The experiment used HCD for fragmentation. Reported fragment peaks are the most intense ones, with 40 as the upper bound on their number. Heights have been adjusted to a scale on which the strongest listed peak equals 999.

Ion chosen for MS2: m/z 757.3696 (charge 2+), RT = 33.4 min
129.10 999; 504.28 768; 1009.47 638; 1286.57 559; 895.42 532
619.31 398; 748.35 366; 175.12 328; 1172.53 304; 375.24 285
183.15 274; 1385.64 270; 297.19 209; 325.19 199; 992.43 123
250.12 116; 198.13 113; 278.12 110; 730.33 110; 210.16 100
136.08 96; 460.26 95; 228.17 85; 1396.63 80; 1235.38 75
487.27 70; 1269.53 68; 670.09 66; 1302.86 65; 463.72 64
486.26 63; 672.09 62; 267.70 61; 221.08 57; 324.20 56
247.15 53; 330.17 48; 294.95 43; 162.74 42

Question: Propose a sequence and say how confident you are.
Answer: KVNYNFEDETVR
Reliability: 0.99

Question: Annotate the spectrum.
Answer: y4+ 504.28 | y8+ 1009.47 | y10+ 1286.57 | b5+ 619.31 | y6+ 748.35 | y1+ 175.12 | y9+ 1172.53 | y3+ 375.24 | y11+ 1385.64 | b3-NH3+ 325.19 | int. NY-CO 250.12 | int. NY 278.12 | y6-H2O+ 730.33 | b2-H2O+ 210.16 | imm(Y) 136.08 | b2+ 228.17 | b4-H2O+ 487.27 | y4-H2O+ 486.26 | b3-H2O+ 324.20

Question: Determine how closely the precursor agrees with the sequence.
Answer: theoretical_mz=757.3677; error=+2.5 ppm.

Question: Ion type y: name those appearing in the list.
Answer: y1, y3, y4, y6, y8, y9, y10 and y11.